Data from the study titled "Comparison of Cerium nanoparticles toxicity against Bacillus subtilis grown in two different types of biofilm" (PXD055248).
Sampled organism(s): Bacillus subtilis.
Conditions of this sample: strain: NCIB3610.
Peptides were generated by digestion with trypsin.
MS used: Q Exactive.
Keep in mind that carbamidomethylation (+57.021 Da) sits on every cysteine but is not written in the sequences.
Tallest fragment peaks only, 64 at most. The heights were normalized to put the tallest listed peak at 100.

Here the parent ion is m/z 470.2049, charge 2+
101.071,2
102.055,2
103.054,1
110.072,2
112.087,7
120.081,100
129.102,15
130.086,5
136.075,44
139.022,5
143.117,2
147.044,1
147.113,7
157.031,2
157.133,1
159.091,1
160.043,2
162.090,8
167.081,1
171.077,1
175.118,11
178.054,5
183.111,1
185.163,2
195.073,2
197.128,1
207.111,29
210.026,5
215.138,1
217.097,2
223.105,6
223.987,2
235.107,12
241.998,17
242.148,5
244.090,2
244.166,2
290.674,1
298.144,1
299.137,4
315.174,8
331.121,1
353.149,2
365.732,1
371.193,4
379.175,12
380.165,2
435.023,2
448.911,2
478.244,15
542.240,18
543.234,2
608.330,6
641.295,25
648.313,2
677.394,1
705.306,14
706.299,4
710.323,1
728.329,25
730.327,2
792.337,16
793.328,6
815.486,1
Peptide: FSYYGM(ox)R (firm, 99%)
Mods: oxidation on M6; Formula: C43H58N10O12S; Precursor mass error: -0.4 ppm; Matched intensity: 58%; Cleavages seen: 5 of 6; Source protein: Uncharacterized transporter YclF (yclF, P94408); Location: 37-43; Organism: Bacillus subtilis; Order taken from the database: G5-M6
Annotation: {"175.12": "y1", "379.18": "y3", "542.24": "y4", "705.31": "y5", "353.15": "y5(2+)", "792.34": "y6", "235.11": "b2", "478.24": "y4-CH4SO", "217.10": "b2-H2O", "380.17": "b3-H2O", "543.23": "b4-H2O", "207.11": "a2", "112.09": "R-NH3 immonium", "120.08": "F immonium", "136.08": "Y immonium"}